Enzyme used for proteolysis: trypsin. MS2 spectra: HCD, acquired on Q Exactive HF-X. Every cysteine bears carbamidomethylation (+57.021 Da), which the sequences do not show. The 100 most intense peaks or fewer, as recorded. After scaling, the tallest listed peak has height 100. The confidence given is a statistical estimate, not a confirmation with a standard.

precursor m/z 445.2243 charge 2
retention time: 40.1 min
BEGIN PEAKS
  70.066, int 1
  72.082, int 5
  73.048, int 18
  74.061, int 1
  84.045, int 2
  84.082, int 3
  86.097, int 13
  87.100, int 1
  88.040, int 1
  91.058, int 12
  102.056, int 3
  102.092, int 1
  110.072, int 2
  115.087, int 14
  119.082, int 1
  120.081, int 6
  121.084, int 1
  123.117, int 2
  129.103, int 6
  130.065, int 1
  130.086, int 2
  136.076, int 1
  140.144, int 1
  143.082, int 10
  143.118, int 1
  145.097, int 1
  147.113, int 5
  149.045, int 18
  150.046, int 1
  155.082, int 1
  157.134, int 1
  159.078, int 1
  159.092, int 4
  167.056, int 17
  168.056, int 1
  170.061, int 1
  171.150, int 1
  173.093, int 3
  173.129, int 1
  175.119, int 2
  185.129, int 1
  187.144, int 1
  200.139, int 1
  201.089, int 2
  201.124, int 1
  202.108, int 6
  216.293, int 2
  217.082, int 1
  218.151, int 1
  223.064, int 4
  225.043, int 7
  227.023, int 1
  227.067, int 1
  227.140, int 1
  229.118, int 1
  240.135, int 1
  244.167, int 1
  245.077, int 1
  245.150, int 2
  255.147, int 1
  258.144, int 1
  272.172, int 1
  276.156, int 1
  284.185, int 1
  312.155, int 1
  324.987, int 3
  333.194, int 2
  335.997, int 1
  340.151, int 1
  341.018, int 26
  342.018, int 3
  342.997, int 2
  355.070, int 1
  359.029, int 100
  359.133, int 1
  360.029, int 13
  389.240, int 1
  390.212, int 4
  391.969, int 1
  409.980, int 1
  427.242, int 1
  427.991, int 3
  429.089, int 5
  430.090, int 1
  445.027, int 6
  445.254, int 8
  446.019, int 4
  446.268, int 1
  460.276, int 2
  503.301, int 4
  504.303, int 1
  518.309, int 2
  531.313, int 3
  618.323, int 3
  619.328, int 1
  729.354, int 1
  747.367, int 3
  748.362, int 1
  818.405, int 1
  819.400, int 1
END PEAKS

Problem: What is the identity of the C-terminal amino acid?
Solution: Lysine, symbol K.

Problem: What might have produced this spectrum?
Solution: AAEDLGWK
How sure: firm, 99%

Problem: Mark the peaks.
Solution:
y1 147.11
y2 333.19
y3 390.21
y4 503.30
y5 618.32
y6 747.37
y7 818.41
b2 143.08
y1-H2O 129.10
y1-NH3 130.09
y6-H2O 729.35
a2 115.09
immonium E-H2O 84.05
immonium K-NH3 84.08
immonium L/I 86.10
immonium D 88.04
immonium E 102.06
immonium W 159.09
immonium L/I isotope 87.10
y4 isotope 504.30
y5 isotope 619.33

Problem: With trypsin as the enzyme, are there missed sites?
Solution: Missed sites: 0.

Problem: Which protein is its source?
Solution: UDP-glucose 4-epimerase (Esi_0132_0038, D8LEL5), residues 250 to 257.

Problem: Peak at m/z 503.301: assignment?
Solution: m/z: 503.301 | Ion: y4 | Description: the last 4 residues (LGWK), charge 1+

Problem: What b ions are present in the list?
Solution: b2.